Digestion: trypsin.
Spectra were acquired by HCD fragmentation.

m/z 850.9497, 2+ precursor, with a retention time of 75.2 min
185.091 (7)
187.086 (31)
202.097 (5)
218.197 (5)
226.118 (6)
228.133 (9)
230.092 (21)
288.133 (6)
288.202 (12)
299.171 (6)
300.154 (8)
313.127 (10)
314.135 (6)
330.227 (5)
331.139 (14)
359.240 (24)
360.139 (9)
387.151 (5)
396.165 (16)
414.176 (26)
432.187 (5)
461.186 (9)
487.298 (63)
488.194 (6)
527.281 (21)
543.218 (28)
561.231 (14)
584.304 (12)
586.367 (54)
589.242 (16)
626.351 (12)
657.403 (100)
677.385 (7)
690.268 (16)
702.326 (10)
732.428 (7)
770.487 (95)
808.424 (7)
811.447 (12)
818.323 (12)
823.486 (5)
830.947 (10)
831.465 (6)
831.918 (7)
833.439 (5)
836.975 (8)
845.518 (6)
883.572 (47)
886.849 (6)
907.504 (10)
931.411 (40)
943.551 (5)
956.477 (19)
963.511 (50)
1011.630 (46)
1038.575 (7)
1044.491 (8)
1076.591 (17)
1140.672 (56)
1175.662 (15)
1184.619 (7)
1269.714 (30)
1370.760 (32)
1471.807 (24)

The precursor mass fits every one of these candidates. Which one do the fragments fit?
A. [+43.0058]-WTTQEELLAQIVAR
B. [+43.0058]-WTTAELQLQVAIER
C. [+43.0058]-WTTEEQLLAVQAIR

C; [+43.0058]-WTTEEQLLAVQAIR. Series b and y, matched ions: 13 for A, 6 for B and 20 for C.

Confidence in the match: 0.99
Peak identities:
mz,ion
288.202,y2
359.240,y3
487.298,y4
586.367,y5
657.403,y6
770.487,y7
883.572,y8
1011.630,y9
1140.672,y10
1269.714,y11
1370.760,y12
1471.807,y13
230.092,b1
331.139,b2
432.187,b3
561.231,b4
690.268,b5
818.323,b6
931.411,b7
1044.491,b8
626.351,y11-H2O++
313.127,b2-H2O
414.176,b3-H2O
543.218,b4-H2O
202.097,a1
228.133,VQ internal
299.171,AVQ internal
360.139,TEE internal
387.151,EEQ internal
461.186,TTEE internal
488.194,TEEQ internal